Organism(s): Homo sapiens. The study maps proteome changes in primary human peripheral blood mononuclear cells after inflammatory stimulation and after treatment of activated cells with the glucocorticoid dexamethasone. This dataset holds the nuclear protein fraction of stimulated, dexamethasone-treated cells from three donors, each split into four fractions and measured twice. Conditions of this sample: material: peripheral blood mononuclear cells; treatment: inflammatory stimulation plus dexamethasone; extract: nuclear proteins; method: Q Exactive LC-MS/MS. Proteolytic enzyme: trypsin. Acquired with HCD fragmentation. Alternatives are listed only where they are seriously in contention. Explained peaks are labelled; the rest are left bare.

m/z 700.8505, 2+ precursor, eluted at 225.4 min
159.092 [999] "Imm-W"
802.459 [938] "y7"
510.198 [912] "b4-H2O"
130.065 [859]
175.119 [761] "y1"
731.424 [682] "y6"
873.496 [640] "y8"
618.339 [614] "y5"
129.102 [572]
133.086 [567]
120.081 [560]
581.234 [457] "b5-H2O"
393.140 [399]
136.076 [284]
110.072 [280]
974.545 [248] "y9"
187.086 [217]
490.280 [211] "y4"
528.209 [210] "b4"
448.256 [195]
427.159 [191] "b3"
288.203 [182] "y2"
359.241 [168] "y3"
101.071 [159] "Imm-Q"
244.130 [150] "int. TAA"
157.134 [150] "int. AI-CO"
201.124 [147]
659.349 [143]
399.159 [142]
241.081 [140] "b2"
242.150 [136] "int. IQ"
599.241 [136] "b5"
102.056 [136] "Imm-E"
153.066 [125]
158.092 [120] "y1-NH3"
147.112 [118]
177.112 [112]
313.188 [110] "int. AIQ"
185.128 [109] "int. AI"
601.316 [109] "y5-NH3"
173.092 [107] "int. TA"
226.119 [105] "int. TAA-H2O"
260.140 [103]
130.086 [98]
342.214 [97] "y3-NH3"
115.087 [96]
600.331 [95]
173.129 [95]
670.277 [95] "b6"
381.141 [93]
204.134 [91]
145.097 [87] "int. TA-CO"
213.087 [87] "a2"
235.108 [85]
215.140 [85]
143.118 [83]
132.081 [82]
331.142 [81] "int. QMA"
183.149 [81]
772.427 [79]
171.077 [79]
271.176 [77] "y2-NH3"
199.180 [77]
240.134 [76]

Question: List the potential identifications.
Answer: (pyro)-QEWTAAIQMAIR 0.99

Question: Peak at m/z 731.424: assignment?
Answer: The annotation at m/z 731.424 is y6, which stands for the last 6 residues (IQMAIR), charge 1+.